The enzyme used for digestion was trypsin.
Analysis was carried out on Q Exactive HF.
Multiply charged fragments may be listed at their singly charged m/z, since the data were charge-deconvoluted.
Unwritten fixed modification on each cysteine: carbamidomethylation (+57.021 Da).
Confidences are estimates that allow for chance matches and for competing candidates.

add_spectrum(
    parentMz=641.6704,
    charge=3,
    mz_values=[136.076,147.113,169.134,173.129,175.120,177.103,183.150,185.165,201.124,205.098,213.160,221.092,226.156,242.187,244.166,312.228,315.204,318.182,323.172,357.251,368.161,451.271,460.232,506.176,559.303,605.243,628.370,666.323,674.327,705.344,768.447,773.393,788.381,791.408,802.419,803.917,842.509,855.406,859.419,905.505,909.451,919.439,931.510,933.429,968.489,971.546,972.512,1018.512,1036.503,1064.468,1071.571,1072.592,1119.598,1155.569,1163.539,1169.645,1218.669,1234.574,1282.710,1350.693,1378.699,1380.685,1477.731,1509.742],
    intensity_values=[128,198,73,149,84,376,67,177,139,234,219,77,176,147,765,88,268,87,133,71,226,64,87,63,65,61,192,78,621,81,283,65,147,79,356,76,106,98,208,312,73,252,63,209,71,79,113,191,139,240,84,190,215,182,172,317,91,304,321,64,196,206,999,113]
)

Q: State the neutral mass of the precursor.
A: 1921.989 Da, the result of (m/z minus 1.00728) times 3.

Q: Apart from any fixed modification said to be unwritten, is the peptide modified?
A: No.

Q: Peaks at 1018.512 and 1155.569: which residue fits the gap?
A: gap=137.057; residue=histidine (H); residue mass=137.059

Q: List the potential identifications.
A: GFIKPPQHVDVCMVAPK
Confidence: 0.99
Could also be: none

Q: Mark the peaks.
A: 1477.731 y13+, 244.166 y2+, 674.327 int. PPQHVD, 177.103 a2+, 905.505 b8+, 768.447 b7+, 315.204 y3+, 919.439 y8+, 205.098 b2+, 1119.598 b10+, 1380.685 y12+, 147.113 y1+, 1378.699 b12+, 1018.512 y9+, 1155.569 y10+, 226.156 y2-H2O+, 242.187 int. IK, 323.172 int. PPQ, 1509.742 b13+, 1218.669 b11+, 318.182 b3+, 460.232 int. PPQH, 705.344 y6+, 559.303 int. PPQHV, 451.271 int. KPPQ, 506.176 int. DVCM

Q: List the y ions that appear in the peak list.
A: y1, y2, y3, y6, y8, y9, y10, y12 and y13.

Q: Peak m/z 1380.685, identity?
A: At m/z 1380.685: y12+, corresponding to the last 12 residues (PQHVDVCMVAPK), charge 1+.

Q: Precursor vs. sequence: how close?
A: Using the theoretical m/z of 641.6708, one obtains an error of -0.7 ppm.